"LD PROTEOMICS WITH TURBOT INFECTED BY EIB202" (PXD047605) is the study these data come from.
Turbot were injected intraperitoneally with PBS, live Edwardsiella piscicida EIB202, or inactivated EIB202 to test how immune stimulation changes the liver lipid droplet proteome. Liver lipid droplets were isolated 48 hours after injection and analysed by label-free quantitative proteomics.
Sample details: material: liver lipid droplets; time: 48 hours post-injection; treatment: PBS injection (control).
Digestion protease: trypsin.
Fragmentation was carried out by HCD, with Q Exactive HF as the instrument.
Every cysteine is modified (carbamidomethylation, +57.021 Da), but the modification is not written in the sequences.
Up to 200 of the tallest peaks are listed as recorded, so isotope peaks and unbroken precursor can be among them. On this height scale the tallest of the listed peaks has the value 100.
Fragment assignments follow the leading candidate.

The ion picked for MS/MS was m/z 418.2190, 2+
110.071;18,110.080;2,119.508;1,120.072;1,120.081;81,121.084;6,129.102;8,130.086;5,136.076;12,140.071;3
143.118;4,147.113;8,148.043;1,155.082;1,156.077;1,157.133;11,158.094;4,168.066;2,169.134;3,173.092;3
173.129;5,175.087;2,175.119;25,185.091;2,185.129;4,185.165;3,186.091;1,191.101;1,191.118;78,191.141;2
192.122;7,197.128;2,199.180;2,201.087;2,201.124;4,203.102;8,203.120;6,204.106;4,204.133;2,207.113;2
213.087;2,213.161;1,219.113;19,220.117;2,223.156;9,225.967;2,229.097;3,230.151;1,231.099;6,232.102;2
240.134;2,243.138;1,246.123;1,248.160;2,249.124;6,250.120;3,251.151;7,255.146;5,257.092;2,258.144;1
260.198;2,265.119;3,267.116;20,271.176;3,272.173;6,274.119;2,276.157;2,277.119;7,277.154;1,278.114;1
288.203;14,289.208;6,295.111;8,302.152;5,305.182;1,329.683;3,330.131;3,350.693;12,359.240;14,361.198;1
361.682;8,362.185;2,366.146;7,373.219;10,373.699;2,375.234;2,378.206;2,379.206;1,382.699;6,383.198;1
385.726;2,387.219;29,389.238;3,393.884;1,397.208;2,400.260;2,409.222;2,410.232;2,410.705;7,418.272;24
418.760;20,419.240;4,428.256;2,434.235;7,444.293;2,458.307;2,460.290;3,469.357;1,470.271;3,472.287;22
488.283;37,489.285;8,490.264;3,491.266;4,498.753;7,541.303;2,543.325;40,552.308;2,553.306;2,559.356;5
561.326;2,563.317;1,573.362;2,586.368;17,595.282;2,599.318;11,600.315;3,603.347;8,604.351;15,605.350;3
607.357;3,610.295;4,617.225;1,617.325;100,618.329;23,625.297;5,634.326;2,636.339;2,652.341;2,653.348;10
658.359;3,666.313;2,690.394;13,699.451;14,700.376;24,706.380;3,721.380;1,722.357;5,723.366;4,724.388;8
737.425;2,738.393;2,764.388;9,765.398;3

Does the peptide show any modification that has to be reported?
None to report.

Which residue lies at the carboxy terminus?
That is arginine (R).

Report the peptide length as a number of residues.
7 residues long.

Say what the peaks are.
m/z 175.12: y1
m/z 288.20: y2
m/z 359.24: y3
m/z 488.28: y4
m/z 617.33: y5
m/z 764.39: y6
m/z 382.70: y6++
m/z 219.11: b2
m/z 158.09: y1-NH3
m/z 271.18: y2-NH3
m/z 470.27: y4-H2O
m/z 599.32: y5-H2O
m/z 373.70: y6-H2O++
m/z 191.12: a2
m/z 157.13: AI-CO internal
m/z 173.09: EA-CO internal
m/z 185.13: AI internal
m/z 201.09: EA internal
m/z 249.12: FE-CO internal
m/z 277.12: FE internal
m/z 330.13: EEA internal
m/z 120.08: immonium F
m/z 121.08: immonium F iso1
m/z 192.12: a2 iso1
m/z 220.12: b2 iso1
m/z 289.21: y2 iso1
m/z 383.20: y6++ iso1
m/z 489.29: y4 iso1
m/z 618.33: y5 iso1
m/z 765.40: y6 iso1

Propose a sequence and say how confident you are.
AFEEAIR (confidence 99%)
Likely also present: M[Oxidation]FAVTPR, charge 2, m/z 419.22; its peaks: y2 272.17, b2 295.11, b3 366.15, y3 373.22, y4 472.29, y5 543.33, y6 690.39